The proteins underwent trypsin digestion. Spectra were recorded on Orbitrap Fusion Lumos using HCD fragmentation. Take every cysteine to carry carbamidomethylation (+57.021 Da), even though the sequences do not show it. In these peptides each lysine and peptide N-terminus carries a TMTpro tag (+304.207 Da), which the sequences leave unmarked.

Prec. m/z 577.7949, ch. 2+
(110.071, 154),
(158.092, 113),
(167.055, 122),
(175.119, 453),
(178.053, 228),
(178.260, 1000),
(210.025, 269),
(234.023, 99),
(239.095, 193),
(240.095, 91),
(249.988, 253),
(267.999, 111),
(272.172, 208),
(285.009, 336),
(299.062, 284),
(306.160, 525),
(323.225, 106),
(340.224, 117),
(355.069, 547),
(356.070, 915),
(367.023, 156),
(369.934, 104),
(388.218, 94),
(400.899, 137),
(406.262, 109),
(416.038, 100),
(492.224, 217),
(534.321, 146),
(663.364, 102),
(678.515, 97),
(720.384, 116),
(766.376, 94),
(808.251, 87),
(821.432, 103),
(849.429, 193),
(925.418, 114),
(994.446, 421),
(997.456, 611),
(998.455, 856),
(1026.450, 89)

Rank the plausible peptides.
#1 TQEGEMR: 99%

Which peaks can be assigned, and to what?
y1-NH3 (158.092); y1 (175.119); y2 (306.160); b1 (406.262); y4 (492.224); b2 (534.321); b3 (663.364); b4 (720.384); a5 (821.432); b5 (849.429)

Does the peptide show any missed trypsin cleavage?
Zero missed sites.

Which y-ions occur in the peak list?
y1, y2 and y4.